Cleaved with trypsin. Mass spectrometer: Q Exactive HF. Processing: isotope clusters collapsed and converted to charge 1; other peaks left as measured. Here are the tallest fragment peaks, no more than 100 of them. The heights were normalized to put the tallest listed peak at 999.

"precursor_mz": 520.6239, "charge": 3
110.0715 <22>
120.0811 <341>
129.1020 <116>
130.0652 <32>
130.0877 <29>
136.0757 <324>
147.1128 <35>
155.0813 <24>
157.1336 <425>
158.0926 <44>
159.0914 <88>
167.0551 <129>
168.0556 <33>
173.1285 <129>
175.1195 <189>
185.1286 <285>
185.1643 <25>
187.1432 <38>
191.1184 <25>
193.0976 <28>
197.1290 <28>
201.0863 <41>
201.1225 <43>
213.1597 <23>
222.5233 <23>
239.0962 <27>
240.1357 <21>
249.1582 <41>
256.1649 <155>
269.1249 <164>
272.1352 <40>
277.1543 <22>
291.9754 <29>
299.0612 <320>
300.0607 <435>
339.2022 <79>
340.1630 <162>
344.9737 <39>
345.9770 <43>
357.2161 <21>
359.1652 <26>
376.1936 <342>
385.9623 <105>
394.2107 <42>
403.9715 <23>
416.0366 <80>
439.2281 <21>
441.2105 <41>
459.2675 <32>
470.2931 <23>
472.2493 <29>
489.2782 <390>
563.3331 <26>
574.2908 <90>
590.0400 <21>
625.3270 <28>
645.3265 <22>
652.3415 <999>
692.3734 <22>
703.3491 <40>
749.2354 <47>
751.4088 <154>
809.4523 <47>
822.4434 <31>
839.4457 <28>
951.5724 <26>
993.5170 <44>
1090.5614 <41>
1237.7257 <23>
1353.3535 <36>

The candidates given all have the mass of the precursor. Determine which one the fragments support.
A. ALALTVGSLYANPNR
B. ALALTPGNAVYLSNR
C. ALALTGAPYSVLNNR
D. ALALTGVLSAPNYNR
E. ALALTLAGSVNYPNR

B, namely ALALTPGNAVYLSNR. How many b and y ions match? 5 for A, 12 for B, 5 for C, 5 for D and 5 for E.

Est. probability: 0.98
Matched peaks: 175.1195 is y1, 376.1936 is y3, 489.2782 is y4, 652.3415 is y5, 751.4088 is y6, 822.4434 is y7, 993.5170 is y9, 1090.5614 is y10, 185.1286 is b2, 256.1649 is b3, 470.2931 is b5, 809.4523 is b9, 158.0926 is y1-NH3, 272.1352 is y2-NH3, 359.1652 is y3-NH3, 472.2493 is y4-NH3, 157.1336 is a2, 155.0813 is internal PG, 173.1285 is internal LS-CO, 201.1225 is internal LS, 249.1582 is internal YL-CO, 269.1249 is internal PGN, 277.1543 is internal YL, 340.1630 is internal PGNA, 439.2281 is internal PGNAV, 136.0757 is imm(Y)